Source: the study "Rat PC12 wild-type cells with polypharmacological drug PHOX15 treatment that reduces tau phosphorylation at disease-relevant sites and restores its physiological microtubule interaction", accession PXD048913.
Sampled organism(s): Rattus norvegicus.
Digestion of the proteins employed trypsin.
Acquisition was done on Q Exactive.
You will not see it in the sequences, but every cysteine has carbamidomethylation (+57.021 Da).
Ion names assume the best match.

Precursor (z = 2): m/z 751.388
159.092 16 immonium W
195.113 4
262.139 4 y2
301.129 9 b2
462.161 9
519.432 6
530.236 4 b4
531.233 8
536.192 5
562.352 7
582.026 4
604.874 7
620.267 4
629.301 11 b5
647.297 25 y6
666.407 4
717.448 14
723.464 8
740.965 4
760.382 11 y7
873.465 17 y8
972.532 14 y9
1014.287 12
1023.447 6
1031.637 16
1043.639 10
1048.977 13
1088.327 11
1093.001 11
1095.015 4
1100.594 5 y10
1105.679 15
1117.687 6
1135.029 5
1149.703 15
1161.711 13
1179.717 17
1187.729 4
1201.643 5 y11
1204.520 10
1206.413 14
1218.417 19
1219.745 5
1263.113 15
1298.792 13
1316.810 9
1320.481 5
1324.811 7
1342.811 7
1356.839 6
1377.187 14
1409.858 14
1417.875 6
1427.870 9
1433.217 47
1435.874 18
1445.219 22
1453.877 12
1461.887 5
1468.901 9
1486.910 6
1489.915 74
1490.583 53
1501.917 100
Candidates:
  [+43.0058]-AWTQVLLGQAEDK, 40%
Neutral mass: 1500.761 Da